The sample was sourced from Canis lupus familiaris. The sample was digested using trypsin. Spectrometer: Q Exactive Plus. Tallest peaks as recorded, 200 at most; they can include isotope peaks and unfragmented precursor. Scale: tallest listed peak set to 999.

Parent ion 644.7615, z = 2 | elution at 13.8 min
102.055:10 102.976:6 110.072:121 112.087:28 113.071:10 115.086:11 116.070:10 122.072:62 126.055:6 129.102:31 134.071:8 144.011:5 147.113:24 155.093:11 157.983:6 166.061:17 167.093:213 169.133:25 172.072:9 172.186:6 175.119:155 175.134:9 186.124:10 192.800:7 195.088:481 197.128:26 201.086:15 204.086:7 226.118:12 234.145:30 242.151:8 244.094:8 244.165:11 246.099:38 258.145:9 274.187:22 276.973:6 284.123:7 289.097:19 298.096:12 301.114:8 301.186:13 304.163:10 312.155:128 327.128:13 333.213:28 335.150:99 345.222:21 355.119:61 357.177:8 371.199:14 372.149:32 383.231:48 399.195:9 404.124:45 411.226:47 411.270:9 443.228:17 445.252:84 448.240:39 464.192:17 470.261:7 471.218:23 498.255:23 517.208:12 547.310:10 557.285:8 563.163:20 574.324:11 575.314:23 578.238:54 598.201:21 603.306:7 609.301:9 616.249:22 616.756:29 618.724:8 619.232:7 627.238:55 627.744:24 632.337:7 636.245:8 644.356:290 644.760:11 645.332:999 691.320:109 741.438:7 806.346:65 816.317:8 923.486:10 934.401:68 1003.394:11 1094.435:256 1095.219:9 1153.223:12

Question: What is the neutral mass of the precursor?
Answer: Result 1287.508 Da; calc: (m/z − 1.00728) × 2.

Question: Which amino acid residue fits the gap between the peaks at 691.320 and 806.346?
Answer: Peak-to-peak difference 115.026; matches aspartate (D), residue mass 115.027.

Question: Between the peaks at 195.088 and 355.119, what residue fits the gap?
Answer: The gap is 160.031, which matches cysteine (C) with carbamidomethylation, residue mass 160.031.

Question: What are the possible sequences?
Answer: GHC[Carbamidomethyl]QDINEC[Carbamidomethyl]R
How sure: 99%

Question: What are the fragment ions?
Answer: 195.088 is b2 | 1094.435 is y8 | 167.093 is a2 | 175.119 is y1 | 110.072 is imm H | 691.320 is y5 | 335.150 is y2 | 934.401 is y7 | 806.346 is y6 | 355.119 is b3 | 578.238 is y4 | 404.124 is int C[Carbamidomethyl]QD | 616.756 is y9^2 13C | 112.087 is imm R-NH3 | 471.218 is int QDIN | 616.249 is y9^2 | 598.201 is b5 | 289.097 is int C[Carbamidomethyl]Q | 464.192 is y3 | 298.096 is int HC[Carbamidomethyl] | 517.208 is int C[Carbamidomethyl]QDI | 644.760 is parent^2 | 102.055 is imm E | 636.245 is parent-NH3^2 | 244.094 is int QD | 357.177 is int QDI